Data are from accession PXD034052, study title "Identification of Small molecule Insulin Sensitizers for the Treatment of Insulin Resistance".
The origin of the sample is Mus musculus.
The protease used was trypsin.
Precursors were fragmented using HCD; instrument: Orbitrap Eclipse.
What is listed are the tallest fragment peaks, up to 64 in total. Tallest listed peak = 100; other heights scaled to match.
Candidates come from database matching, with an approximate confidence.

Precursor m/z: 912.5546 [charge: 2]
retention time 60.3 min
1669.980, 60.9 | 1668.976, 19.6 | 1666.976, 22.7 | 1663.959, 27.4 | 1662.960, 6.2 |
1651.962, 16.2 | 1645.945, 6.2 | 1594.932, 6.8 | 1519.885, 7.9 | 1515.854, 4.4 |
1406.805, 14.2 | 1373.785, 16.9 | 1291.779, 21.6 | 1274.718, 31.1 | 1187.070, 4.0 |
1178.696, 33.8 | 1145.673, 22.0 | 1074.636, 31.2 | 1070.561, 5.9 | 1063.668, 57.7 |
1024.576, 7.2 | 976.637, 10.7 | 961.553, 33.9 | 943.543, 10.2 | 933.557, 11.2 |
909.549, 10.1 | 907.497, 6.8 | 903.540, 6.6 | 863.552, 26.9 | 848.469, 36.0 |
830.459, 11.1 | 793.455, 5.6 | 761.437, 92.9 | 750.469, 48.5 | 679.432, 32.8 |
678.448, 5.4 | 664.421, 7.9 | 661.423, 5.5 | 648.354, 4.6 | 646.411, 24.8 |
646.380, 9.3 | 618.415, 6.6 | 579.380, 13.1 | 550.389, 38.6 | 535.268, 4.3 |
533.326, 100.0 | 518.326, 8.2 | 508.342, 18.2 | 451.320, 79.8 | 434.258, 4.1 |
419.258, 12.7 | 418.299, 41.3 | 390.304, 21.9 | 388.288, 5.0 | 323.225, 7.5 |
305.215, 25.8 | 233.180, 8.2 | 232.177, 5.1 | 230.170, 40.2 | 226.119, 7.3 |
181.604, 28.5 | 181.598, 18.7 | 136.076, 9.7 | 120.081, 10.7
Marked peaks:
y1 +K(tmtpro)	451.320
y2 +V	550.389
y3 +E	679.432
y4 +A	750.469
y5 +I	863.552
y6 +I	976.637
y7 +S	1063.668
y8 +D	1178.696
y9 +L	1291.779
y10 +D	1406.805
b1 +(tmtpro)-L	418.299
b2 +D	533.326
b3 +L	646.411
b4 +D	761.437
b5 +S	848.469
b6 +I	961.553
b7 +I	1074.636
b8 +A	1145.673
b9 +E	1274.718
b10 +V	1373.785
y3-H2O	661.423
b5-H2O	830.459
b6-H2O	943.543
a1	390.304
a3	618.415
a6	933.557
parent-H2O++	903.540
tag ion	305.215
Peptide call: (tmtpro)-LDLDSIIAEVK(tmtpro)
How sure: secure
Mods: a TMTpro tag on the N-terminus and a TMTpro tag on K11
Calculated mass: 1823.0901 Da
Share of listed intensity explained: 67%
Peptide ends: one end was not made by the enzyme
Order not fixed by the main ion series: none